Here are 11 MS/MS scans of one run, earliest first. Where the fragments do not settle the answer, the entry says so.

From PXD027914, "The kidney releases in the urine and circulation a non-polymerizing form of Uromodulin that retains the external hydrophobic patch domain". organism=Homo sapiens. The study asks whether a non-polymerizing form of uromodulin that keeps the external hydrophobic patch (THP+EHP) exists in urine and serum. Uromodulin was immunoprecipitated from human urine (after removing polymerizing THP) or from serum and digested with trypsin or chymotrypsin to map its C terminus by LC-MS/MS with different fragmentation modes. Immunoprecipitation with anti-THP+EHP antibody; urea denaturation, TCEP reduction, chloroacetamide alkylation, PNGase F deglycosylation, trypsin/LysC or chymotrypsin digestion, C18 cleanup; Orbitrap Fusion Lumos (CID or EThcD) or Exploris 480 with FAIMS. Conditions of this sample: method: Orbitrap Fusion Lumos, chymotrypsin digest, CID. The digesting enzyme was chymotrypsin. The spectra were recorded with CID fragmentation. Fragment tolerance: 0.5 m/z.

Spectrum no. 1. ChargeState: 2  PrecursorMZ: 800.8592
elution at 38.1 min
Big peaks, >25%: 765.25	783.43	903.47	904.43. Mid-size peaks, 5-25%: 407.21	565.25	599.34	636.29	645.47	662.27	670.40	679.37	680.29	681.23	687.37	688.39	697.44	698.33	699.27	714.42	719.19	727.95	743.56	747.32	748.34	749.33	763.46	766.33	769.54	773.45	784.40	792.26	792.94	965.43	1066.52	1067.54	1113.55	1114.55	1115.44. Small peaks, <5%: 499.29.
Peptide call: SGGTTMYPGIADRM[Oxidation]Q
Conf.: very high, 99%
Formula: C65H105N19O24S2
Monoisotopic mass: 1599.7021 Da
Backbone bonds with an ion: 6 of 14
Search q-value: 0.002
Peptide ends: one end was not made by the enzyme
Labelled peaks: 565.25 [y4], 636.29 [y5], 903.47 [y8], 1066.52 [y9], 599.34 [y10²⁺], 965.43 [b10], 727.95 [b14²⁺], 680.29 [b7-H2O], 670.40 [a7], 681.23 [b7-H2O isotope], 904.43 [y8 isotope], 1067.54 [y9 isotope]

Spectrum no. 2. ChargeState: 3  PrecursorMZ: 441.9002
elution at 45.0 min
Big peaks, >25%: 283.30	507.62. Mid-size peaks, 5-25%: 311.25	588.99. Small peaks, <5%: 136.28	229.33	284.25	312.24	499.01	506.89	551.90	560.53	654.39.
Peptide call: FYPREAKVQW
Conf.: high, 85%
Formula: C64H90N16O15
Monoisotopic mass: 1322.6772 Da
Backbone bonds with an ion: 2 of 9
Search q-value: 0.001
Peptide ends: one end was not made by the enzyme
Labelled peaks: 507.62 [y8²⁺], 588.99 [y9²⁺], 311.25 [b2], 136.28 [imm Y]

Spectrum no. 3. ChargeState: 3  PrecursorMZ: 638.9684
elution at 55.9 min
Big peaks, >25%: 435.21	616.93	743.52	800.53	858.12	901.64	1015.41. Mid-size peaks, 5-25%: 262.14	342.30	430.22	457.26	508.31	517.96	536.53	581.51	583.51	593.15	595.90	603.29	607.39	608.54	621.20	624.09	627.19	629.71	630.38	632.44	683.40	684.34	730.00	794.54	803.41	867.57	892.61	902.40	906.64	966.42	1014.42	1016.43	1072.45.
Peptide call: LSDNPGVHEPGEPEFKY
Conf.: high, 95%
Formula: C86H123N21O29
Monoisotopic mass: 1913.8796 Da
Backbone bonds with an ion: 9 of 16
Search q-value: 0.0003
Peptide ends: one end was not made by the enzyme
Labelled peaks: 457.26 [y3], 435.21 [y7²⁺], 966.42 [y8], 743.52 [y13²⁺], 800.53 [y14²⁺], 858.12 [y15²⁺], 901.64 [y16²⁺], 430.22 [b4], 730.00 [b14²⁺], 803.41 [b15²⁺], 867.57 [b16²⁺], 892.61 [y16-H2O²⁺], 342.30 [y5²⁺ or b7²⁺], 616.93 [y10²⁺ or b12²⁺], 683.40 [y5 or b7]

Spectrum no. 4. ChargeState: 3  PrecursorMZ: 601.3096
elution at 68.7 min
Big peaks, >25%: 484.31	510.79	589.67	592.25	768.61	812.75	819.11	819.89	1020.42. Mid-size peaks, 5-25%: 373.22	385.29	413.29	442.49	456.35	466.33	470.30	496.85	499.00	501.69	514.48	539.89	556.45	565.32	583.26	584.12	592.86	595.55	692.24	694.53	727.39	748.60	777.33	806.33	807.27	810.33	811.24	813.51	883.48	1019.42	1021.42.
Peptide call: EKINVADIINGAQEKC[Carbamidomethyl]
Conf.: moderate, 75%
Labelled peaks: 692.24 [y6], 806.33 [y7], 883.48 [b8], 442.49 [b8²⁺], 499.00 [b9²⁺], 748.60 [b14²⁺], 812.75 [b15²⁺], 565.32 [y10-H2O²⁺], 595.55 [precursor-H2O³⁺], 807.27 [y7 isotope]

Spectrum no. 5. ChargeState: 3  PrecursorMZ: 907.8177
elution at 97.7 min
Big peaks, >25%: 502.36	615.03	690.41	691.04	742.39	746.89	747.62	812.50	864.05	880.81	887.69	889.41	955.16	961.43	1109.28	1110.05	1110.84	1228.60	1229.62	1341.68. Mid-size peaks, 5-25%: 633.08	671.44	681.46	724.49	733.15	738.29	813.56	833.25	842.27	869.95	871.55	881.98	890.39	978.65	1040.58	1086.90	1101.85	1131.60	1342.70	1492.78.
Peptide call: GSRKGVNLPGAQVDLPGLSEQDVRDL via the M+1 peak
Conf.: high, 90%
Formula: C115H194N36O40
Monoisotopic mass: 2719.4253 Da
Backbone bonds with an ion: 9 of 25
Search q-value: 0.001
Labelled peaks: 502.36 [y4], 961.43 [y8], 1131.60 [y10], 1228.60 [y11], 615.03 [y11²⁺], 1341.68 [y12], 842.27 [y15²⁺], 955.16 [y18²⁺], 812.50 [b8], 633.08 [b13²⁺], 690.41 [b14²⁺], 1492.78 [b15], 746.89 [b15²⁺], 880.81 [b18²⁺], 1110.05 [b22²⁺], 864.05 [b25³⁺], 871.55 [b18-H2O²⁺], 671.44 [y12²⁺ or a7], 681.46 [b14-H2O²⁺ or b7-H2O], 813.56 [b8 isotope], 1229.62 [y11 isotope], 1342.70 [y12 isotope]

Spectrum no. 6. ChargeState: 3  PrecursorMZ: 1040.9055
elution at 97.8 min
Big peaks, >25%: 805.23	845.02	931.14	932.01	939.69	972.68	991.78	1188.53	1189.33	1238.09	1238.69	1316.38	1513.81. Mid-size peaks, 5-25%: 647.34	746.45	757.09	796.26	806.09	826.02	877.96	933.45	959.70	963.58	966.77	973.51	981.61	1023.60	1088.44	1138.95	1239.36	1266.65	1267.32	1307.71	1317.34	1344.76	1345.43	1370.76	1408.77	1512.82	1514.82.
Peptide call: KEKLIAPVAEEEATVPNNKITVVGVGQVGM
Conf.: high, 90%
Formula: C137H234N36O44S
Monoisotopic mass: 3119.6900 Da
Backbone bonds with an ion: 8 of 29
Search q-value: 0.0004
Peptide ends: one end was not made by the enzyme
Labelled peaks: 647.34 [y7], 746.45 [y8], 1512.82 [y15], 757.09 [y15²⁺], 1408.77 [b13], 805.23 [b15²⁺], 1088.44 [b20²⁺], 1138.95 [b21²⁺], 1188.53 [b22²⁺], 1238.09 [b23²⁺], 1266.65 [b24²⁺], 972.68 [b28³⁺]

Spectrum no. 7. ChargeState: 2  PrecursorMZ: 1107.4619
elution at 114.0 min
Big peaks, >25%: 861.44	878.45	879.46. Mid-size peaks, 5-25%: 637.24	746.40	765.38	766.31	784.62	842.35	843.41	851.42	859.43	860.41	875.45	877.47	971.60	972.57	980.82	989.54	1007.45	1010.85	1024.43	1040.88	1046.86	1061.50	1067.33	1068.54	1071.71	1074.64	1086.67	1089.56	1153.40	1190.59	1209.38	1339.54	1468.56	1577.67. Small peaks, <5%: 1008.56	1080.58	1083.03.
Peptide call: YPSDIAVEWESN[Deamidated]GQPEN[Deamidated]NY
Conf.: low, 45%
Also possible: YPSDIAVEWESN[Deamidated]GQPENN[Deamidated]Y [low, 40%]
The peaks do not settle the modification site.
Labelled peaks, assuming the first: 637.24 [y5], 765.38 [y6], 1024.43 [y9], 1153.40 [y10], 1339.54 [y11], 1468.56 [y12], 746.40 [b7], 875.45 [b8], 1061.50 [b9], 1190.59 [b10], 1577.67 [b14], 1007.45 [y9-NH3], 1008.56 [y9-NH3 isotope]

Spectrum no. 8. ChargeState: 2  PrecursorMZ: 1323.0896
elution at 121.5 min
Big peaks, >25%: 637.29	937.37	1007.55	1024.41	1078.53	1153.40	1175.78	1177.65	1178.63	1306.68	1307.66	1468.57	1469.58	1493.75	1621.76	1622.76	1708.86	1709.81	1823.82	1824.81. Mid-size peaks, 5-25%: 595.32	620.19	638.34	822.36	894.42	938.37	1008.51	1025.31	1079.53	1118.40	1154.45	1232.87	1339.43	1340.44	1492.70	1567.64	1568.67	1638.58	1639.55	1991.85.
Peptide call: VKGFYPSDIAVEWESN[Deamidated]GQPEN[Deamidated]NY
Conf.: moderate, 75%
Also possible: VKGFYPSDIAVEWESN[Deamidated]GQPENN[Deamidated]Y [very low, 20%]
The peaks do not settle the modification site.
Labelled peaks, assuming the first: 637.29 [y5], 822.36 [y7], 937.37 [y8], 1024.41 [y9], 1153.40 [y10], 1339.43 [y11], 1468.57 [y12], 1567.64 [y13], 1638.58 [y14], 595.32 [b5], 894.42 [b8], 1007.55 [b9], 1078.53 [b10], 1177.65 [b11], 1306.68 [b12], 1492.70 [b13], 1621.76 [b14], 1708.86 [b15], 1823.82 [b16], 1175.78 [b21²⁺], 620.19 [y5-NH3], 1991.85 [b18-NH3], 638.34 [y5 isotope], 938.37 [y8 isotope], 1008.51 [b9 isotope], 1025.31 [y9 isotope], 1079.53 [b10 isotope], 1154.45 [y10 isotope], 1178.63 [b11 isotope], 1307.66 [b12 isotope], 1340.44 [y11 isotope], 1469.58 [y12 isotope], 1568.67 [y13 isotope], 1709.81 [b15 isotope], 1824.81 [b16 isotope]

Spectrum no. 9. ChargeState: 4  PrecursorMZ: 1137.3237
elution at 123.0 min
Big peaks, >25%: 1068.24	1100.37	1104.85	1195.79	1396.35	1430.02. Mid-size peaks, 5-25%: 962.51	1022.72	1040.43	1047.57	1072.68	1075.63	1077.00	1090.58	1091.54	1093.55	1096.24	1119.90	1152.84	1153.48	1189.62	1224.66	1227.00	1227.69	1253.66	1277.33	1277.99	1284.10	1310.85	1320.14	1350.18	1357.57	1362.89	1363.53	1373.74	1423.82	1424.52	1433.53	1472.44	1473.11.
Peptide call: IAKNRKDIENQYETQITQIEHEVSSSGQEVQSSAKEVTQL via the M+1 peak
Conf.: moderate, 80%
Labelled peaks: 962.51 [y9], 1090.58 [y10], 1189.62 [y11], 1357.57 [y25²⁺], 1373.74 [y36³⁺], 1310.85 [b11], 1277.33 [b21²⁺], 1152.84 [b30³⁺], 1362.89 [b36³⁺]

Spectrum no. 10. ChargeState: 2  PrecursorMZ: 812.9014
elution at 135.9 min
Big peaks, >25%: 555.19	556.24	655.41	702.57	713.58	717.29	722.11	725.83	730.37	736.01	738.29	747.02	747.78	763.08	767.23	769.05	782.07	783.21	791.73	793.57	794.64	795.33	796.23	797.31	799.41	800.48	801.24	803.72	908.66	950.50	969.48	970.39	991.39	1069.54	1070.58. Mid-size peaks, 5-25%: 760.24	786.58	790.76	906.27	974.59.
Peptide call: ITILDVNDNAPEFY via the M+1 peak
Conf.: moderate, 65%
Labelled peaks: 555.19 [y4], 969.48 [y8], 655.41 [b6], 1069.54 [b10], 803.72 [precursor-H2O²⁺], 1070.58 [b10 isotope]

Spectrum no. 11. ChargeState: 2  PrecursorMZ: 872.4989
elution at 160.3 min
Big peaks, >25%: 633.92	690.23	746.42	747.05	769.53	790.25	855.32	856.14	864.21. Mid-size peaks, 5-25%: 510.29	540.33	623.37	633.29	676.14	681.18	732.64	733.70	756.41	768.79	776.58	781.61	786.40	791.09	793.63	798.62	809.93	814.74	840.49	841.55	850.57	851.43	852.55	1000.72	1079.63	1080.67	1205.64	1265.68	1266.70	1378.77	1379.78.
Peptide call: KGIAAVTDIPLGEIISF
Conf.: high, 90%
Formula: C81H134N18O24
Monoisotopic mass: 1742.9818 Da
Backbone bonds with an ion: 7 of 16
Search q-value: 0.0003
Peptide ends: one end was not made by the enzyme
Labelled peaks: 540.33 [b6], 756.41 [b8], 1079.63 [b11], 1265.68 [b13], 1378.77 [b14], 690.23 [b14²⁺], 746.42 [b15²⁺], 790.25 [b16²⁺], 623.37 [b7-H2O], 851.43 [b9-H2O]